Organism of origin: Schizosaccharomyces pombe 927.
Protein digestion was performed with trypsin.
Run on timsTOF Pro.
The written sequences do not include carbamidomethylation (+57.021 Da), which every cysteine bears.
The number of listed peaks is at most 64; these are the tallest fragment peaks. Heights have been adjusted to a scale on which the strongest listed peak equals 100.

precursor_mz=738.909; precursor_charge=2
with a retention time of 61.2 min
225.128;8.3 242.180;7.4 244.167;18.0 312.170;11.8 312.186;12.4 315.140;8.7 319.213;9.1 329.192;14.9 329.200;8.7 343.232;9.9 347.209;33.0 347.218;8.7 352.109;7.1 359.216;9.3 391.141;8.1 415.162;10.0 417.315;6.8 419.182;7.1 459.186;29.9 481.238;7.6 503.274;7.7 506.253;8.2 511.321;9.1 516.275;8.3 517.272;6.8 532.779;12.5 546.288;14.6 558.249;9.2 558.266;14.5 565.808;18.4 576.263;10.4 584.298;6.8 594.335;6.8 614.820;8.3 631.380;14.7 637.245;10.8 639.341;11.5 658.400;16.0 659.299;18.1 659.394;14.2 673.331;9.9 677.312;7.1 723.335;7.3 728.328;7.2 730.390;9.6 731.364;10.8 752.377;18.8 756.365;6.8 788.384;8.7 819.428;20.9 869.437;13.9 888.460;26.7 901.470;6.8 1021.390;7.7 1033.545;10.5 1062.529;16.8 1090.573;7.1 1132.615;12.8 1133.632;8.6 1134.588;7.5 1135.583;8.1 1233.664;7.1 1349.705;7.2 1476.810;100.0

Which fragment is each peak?
244.167 y2; 343.232 y3; 819.428 y7; 565.808 y10²⁺; 639.341 y11²⁺; 347.209 b3; 658.400 b6; 1033.545 b9; 517.272 b9²⁺; 1134.588 b10; 1233.664 b11; 329.200 b3-H2O; 319.213 a3; 730.390 precursor-NH3²⁺; 1476.810 precursor; 1135.583 b10 iso1

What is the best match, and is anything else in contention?
KAFPITPDYTVPK [99%]

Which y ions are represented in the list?
y2, y3, y7, y10 and y11.

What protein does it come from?
C-22 sterol desaturase ERG5 (erg5, O13820), residues 397 to 409.

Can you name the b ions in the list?
b3, b6, b9, b10 and b11.